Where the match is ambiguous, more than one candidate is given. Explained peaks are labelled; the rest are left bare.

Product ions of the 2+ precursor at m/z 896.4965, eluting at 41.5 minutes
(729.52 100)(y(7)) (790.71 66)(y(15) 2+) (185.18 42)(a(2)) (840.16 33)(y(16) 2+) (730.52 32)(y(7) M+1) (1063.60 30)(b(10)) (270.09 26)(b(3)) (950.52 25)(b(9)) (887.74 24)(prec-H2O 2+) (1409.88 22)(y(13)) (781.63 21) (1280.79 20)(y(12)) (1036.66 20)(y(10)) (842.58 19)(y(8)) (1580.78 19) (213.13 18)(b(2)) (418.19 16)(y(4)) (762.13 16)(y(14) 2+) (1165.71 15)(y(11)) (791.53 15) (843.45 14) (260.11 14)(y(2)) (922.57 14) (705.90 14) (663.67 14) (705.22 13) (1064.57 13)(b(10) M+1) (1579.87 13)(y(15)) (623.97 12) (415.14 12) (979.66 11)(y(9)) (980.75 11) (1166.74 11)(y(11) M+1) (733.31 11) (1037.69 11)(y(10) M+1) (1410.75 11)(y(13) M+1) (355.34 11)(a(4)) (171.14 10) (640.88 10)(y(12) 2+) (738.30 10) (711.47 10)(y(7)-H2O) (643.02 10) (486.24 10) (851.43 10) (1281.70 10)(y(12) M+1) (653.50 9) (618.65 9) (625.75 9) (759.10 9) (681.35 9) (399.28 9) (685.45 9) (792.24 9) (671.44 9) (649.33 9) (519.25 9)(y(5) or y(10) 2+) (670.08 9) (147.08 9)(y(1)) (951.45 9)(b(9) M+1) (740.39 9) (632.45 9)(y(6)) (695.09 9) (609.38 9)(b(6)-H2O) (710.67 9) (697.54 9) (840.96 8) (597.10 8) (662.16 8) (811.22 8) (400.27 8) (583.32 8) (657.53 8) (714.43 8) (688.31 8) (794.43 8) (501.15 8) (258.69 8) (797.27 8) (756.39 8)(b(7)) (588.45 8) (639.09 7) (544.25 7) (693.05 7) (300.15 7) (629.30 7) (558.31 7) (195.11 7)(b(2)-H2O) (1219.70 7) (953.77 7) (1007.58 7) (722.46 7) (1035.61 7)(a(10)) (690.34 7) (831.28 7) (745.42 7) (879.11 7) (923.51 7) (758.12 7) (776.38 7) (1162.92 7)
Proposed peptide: IVGLEDEGHLPLTGTLK
Assignment confidence: confident
Modified residues: none
Elemental formula: C80H134N20O26
Error: +0.4 ppm
Matched intensity: 55%
Bond coverage: 14 of 16
Source protein: Uncharacterized protein Ccel_3195 (Ccel_3195, B8I0F9)
Position in protein: 229-245
Neutral mass: 1790.978 Da

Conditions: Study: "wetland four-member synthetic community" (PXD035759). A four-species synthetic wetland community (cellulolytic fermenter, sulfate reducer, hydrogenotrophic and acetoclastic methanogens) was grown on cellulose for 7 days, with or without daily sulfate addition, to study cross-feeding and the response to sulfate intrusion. Recorded for this sample: organism: Ruminiclostridium cellulolyticum + Desulfovibrio vulgaris + Methanospirillum hungatei + Methanosaeta concilii; strain: H10 + Hildenborough + JF-1 + GP6; material: cells (quad-culture cell pellet); medium: modified VM medium with 10 g/L cellulose. Enzyme: trypsin. Mass spectrometer: LTQ Orbitrap Elite. Fragmentation method: HCD. Fragment tolerance: 0.5 m/z.